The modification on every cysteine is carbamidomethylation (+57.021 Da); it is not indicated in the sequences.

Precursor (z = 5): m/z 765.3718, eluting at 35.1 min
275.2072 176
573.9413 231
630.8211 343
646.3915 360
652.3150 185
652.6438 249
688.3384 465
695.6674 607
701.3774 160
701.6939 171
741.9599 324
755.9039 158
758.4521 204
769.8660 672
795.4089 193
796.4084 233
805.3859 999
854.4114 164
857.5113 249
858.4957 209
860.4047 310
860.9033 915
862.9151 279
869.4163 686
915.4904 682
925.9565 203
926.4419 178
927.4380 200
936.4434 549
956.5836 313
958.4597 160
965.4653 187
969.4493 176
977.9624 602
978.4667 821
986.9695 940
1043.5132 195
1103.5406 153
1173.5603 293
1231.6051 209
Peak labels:
m/z 275.2072: y2
m/z 630.8211: y12(2+)
m/z 646.3915: y6
m/z 688.3384: y13(2+)
m/z 701.3774: b6
m/z 769.8660: y14(2+)
m/z 805.3859: y15(2+)
m/z 860.4047: y16-H2O(2+)
m/z 860.9033: y16-NH3(2+)
m/z 862.9151: b14(2+)
m/z 869.4163: y16(2+)
m/z 915.4904: y9
m/z 925.9565: y17(2+)
m/z 936.4434: b15(2+)
m/z 977.9624: b16-H2O(2+)
m/z 978.4667: b16-NH3(2+)
m/z 986.9695: b16(2+)
m/z 1043.5132: b17(2+)
m/z 1103.5406: b9
m/z 1231.6051: b10
Candidate peptides:
#1 SKEKLDCELQKDYSFTIQAYDCGKGPDGTNVKK, probability 0.90
PTMs: only the fixed ones | Molecular formula: C164H260N44O57S2 | Calculated monoisotopic mass: 3821.8240 Da | Precursor error: -0.4 ppm | Share of listed intensity explained: 67% | Bond coverage: 14 of 32 | Source protein: Calsyntenin-1 (CLSTN1, O94985) | Residues: 112-144 | Organism: Homo sapiens | Observed mass: 3821.823 Da

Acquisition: The sample analysed here came from Homo sapiens. Sample conditions: strain: primary adipose-derived stem cells; medium: StemPro E8 serum- and albumin-free medium; time: 24 h preconditioning; method: nanoUPLC C18 reversed phase, Q Exactive Plus, positive mode, label-free. For digestion, trypsin was used. Fragmentation type: HCD.